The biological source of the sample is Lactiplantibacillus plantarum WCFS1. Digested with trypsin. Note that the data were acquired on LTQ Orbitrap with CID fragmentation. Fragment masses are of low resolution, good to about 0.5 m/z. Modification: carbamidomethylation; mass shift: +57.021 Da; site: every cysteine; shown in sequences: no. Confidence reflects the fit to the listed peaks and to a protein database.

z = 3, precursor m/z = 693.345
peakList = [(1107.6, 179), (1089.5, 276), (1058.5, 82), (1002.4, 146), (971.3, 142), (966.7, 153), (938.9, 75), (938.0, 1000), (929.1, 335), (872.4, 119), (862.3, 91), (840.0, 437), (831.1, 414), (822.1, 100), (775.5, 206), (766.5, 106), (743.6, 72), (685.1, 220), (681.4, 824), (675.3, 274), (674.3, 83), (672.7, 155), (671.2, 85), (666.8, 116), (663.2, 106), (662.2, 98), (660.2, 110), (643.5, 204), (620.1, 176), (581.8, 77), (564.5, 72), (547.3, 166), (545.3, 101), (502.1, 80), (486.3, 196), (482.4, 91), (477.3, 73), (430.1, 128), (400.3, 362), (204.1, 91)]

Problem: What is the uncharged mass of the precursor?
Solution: 2077.013 Da. Working: subtract the proton mass 1.00728 from the m/z, then multiply by 3.

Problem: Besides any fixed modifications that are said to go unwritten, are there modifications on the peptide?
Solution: Modified: yes (oxidation on M16).

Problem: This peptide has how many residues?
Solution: Number of residues: 20.

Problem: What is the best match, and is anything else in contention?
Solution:
  SDTKPQTNVSGTSDLM(ox)PVGK (0.99)

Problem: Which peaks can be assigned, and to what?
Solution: 938.0 (b18²⁺), 840.0 (b16²⁺), 831.1 (b16-H2O²⁺), 400.3 (y4), 929.1 (b18-H2O²⁺), 1089.5 (y11-H2O), 775.5 (y7 or y15²⁺), 643.5 (b13-H2O²⁺ or y6-NH3), 486.3 (b9²⁺), 1107.6 (y11), 547.3 (y5), 966.7 (b19²⁺), 971.3 (b9), 872.4 (b8), 660.2 (y6), 766.5 (b15²⁺ or y15-H2O²⁺), 545.3 (y11-H2O²⁺), 482.4 (y9²⁺), 862.3 (y8), 204.1 (y2), 1058.5 (b10), 477.3 (b9-H2O²⁺)

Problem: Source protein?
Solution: ABC transporter, substrate binding protein (lp_2974, F9USA6), residues 133 to 152.

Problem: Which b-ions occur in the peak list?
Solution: b8, b9, b10, b16, b18 and b19.

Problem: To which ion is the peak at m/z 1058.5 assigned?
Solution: The ion observed at m/z 1058.5 is b10. It represents the first 10 residues (SDTKPQTNVS), charge 1+.

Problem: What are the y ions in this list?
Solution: y2, y4, y5, y6, y8, y9 and y11.